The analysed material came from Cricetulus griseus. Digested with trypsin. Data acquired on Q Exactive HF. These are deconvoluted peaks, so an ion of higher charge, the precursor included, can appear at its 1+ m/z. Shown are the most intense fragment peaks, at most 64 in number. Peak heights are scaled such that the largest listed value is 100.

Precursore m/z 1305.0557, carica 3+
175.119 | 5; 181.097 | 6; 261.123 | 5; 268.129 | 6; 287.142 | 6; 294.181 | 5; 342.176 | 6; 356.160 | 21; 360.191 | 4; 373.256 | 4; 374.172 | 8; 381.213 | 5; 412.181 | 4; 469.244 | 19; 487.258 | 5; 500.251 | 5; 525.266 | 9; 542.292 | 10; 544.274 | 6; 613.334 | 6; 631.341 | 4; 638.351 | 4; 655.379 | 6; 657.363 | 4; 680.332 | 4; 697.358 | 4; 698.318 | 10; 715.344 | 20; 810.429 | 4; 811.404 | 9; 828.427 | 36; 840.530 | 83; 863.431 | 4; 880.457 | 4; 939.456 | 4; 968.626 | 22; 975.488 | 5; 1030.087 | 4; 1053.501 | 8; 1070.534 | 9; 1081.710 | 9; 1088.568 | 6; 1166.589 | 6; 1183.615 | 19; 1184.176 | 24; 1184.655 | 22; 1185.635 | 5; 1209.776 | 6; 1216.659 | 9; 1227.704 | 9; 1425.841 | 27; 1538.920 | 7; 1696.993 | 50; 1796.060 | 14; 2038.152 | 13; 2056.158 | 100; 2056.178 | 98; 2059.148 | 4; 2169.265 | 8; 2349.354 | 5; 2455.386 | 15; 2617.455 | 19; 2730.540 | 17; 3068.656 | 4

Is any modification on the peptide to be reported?
Yes - acetylation on the N-terminus.

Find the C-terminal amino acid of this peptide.
Arginine, written R.

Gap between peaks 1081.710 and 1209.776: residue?
Observed difference: 128.066. Matching residue: glutamine (Q). Residue mass: 128.059.

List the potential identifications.
(ac)-MLSLNNLQNIIYSPTIPYVGTISEQLKPGSLIVVR
Certainty: 99%

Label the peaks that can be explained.
mz,ion
2056.178,y19
840.530,y8
1696.993,y16
828.427,b7
1425.841,y13
1184.176,y22^2
968.626,y9
356.160,b3-18
715.344,b6
2617.455,y24
469.244,b4-18
1183.615,b10
2730.540,y25
1796.060,y17
2038.152,y19-18
698.318,b6-17
1070.534,b9
1081.710,y10
811.404,b7-17
1227.704,y23^2
374.172,b3
1053.501,b9-17
2169.265,y20
1538.920,y14
342.176,int(LNN)
1209.776,y11
287.142,b2
1166.589,b10-17
2349.354,y22-18
261.123,int(PY)
175.119,y1
487.258,b4
939.456,b8-17
360.191,int(PYV)
373.256,y3
631.341,int(PYVGTI)